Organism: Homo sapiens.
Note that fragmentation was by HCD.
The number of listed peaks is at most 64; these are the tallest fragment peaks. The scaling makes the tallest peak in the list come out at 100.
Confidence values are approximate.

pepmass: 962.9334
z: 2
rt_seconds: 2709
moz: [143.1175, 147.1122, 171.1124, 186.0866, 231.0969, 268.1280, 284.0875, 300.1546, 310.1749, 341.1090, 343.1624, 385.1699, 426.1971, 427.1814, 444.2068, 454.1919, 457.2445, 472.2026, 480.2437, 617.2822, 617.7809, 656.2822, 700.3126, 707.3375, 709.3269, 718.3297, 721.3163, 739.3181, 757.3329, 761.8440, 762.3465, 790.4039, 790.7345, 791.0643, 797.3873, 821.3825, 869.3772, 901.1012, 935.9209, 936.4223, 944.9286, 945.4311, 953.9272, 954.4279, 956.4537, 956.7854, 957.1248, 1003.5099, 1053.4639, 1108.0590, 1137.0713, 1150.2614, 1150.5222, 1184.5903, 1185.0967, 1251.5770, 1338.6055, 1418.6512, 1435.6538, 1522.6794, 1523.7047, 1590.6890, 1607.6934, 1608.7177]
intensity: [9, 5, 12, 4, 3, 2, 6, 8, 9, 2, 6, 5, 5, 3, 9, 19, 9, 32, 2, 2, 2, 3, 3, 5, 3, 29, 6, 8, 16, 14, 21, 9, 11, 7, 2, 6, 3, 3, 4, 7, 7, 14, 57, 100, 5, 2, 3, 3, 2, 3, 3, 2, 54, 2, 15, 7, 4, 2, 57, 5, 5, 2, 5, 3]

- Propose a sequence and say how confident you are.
    LEC[+57.0215]SPSTPTMNSYFYK: very likely

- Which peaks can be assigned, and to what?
  147.1122 y1, 300.1546 internal TPT, 310.1749 y2, 457.2445 y3, 617.2822 y10-18^2, 617.7809 y10-17^2, 707.3375 y5, 709.3269 y12-18^2, 718.3297 y12^2, 761.8440 y13^2, 762.3465 y13^2+i, 821.3825 y6, 953.9272 precursor-18^2, 954.4279 precursor-18^2+i, 1053.4639 y8, 1150.5222 y9, 1251.5770 y10, 1338.6055 y11, 1435.6538 y12, 1522.6794 y13